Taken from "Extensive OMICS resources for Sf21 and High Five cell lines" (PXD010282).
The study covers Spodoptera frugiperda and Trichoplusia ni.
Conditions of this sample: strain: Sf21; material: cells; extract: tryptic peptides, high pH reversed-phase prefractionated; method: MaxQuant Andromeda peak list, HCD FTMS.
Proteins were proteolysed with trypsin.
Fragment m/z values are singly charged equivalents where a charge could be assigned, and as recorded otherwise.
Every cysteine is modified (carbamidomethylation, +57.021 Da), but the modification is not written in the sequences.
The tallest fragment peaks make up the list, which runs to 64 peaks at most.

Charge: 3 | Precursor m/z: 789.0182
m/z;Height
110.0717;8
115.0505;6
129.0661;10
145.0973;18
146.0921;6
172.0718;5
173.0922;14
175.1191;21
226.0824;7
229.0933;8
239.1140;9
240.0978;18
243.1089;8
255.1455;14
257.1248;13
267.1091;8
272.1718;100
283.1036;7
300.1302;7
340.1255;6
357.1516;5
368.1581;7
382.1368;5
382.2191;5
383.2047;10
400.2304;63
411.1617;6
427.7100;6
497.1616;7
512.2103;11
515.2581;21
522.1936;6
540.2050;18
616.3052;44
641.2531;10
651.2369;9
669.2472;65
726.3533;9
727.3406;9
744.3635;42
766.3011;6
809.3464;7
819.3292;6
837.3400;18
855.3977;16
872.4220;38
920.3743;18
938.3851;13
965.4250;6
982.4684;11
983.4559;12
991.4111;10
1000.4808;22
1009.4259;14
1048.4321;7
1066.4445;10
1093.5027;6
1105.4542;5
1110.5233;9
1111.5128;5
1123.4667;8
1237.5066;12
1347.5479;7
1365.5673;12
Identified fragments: 175.12 [y1 +R]; 272.17 [y2 +P]; 400.23 [y3 +Q]; 515.26 [y4 +D]; 616.31 [y5 +T]; 744.36 [y6 +Q]; 872.42 [y7 +Q]; 1000.48 [y8 +Q]; 173.09 [b2 +TA]; 540.21 [b5 +DDH]; 669.25 [b6 +E]; 766.30 [b7 +P]; 837.34 [b8 +A]; 938.39 [b9 +T]; 1009.43 [b10 +A]; 1066.44 [b11 +G]; 1123.47 [b12 +G]; 1237.51 [b13 +N]; 1365.57 [b14 +Q]; 255.15 [y2-NH3]; 382.22 [y3-H2O]; 383.20 [y3-NH3]; 726.35 [y6-H2O]; 727.34 [y6-NH3]; 855.40 [y7-NH3]; 427.71 [y7-H2O++]; 982.47 [y8-H2O]; 983.46 [y8-NH3]; 1110.52 [y9-H2O]; 1111.51 [y9-NH3]; 522.19 [b5-H2O]; 651.24 [b6-H2O]; 819.33 [b8-H2O]; 920.37 [b9-H2O]; 991.41 [b10-H2O]; 1048.43 [b11-H2O]; 1105.45 [b12-H2O]; 1347.55 [b14-H2O]; 145.10 [a2]; 512.21 [a5]; 641.25 [a6]; 809.35 [a8]; 115.05 [int. GG]; 129.07 [int. AG]; 172.07 [int. GN]; 229.09 [int. GGN]; 239.11 [int. HE-CO]; 243.11 [int. NQ]; 257.12 [int. QQ]; 267.11 [int. HE]; 300.13 [int. GNQ]; 357.15 [int. GGNQ]; 382.14 [int. DHE]; 497.16 [int. DDHE]; 110.07 [immonium H]
Candidate: TADDHEPATAGGNQQQQTDQPR [confident]
Modifications: none
Backbone bonds with an ion: 18 of 21
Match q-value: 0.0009
Order taken from the database: T1-A2, D3-H5